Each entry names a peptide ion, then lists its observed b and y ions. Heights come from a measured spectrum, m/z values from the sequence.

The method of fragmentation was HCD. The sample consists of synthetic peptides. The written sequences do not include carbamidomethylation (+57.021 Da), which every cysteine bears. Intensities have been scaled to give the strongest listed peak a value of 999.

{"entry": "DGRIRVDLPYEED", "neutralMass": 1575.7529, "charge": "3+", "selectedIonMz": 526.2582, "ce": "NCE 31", "mz": [134.045,263.087,299.675,349.209,406.722,463.264,511.791,593.322,657.844,697.410,722.365,812.437], "ab": [380,60,10,20,370,370,120,609,999,20,400,50], "assignment": ["y1","y2","b5++","b6++","b7++","b8++","b9++","b10++","b11++","b6","b12++","b7"]}

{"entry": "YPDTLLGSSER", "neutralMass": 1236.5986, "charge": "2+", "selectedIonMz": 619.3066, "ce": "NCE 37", "mz": [175.119,261.123,304.162,376.150,381.211,391.194,477.198,478.226,535.247,537.775,590.282,648.331,761.415,847.420,862.463,977.490,1074.543], "ab": [240,80,30,90,90,60,50,110,999,90,20,969,380,20,529,629,210], "assignment": ["y1","b2","y2","b3","y7++","y3","b4","y4","y5","y10++","b5","y6","y7","b8","y8","y9","y10"]}

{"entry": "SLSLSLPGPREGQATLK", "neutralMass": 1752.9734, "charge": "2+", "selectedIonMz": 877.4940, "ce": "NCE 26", "mz": [147.113,201.123,260.197,288.155,361.245,401.239,488.271,577.320,601.356,633.862,677.378,697.375,733.920,747.899,777.436,804.441,999.558,1056.580,1137.626,1153.632,1266.716,1353.749,1393.743,1494.791,1607.875], "ab": [110,60,120,110,80,60,100,300,30,130,80,20,70,20,210,50,30,30,30,999,80,90,70,80,70], "assignment": ["y1","b2","y2","b3","y3","b4","b5","y11++","b6","y12++","y13++","b14++","y14++","b15++","y15++","b16++","y9","y10","b11","y11","y12","y13","b14","b15","b16"]}

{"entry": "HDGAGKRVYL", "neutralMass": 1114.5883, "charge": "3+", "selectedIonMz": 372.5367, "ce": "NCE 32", "mz": [132.102,253.093,295.165,310.115,361.688,368.229,381.152,403.748,411.222,432.259,438.173,489.772,492.754,550.335,678.430,735.451,806.488], "ab": [669,949,180,400,999,100,250,40,370,160,90,150,480,330,120,330,30], "assignment": ["y1","b2","y2","b3","b7++","y6++","b4","y7++","b8++","y8++","b5","y9++","b9++","y4","y5","y6","y7"]}

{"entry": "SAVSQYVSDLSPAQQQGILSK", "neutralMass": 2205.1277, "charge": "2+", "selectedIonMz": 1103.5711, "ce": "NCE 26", "mz": [147.113,159.076,234.145,258.145,345.177,347.229,460.313,473.235,517.334,636.299,645.393,735.367,773.452,822.399,901.510,937.426,972.547,975.002,1050.510,1069.600,1137.542,1156.632,1269.716,1305.632,1384.743,1471.775,1570.844,1689.808,1733.907], "ab": [30,10,130,90,10,200,10,90,140,260,90,160,100,40,60,100,30,30,120,999,120,699,180,20,170,539,270,10,120], "assignment": ["y1","b2","y2","b3","b4","y3","y4","b5","y5","b6","y6","b7","y7","b8","y8","b9","y9","y18++","b10","y10","b11","y11","y12","b13","y13","y14","y15","b16","y16"]}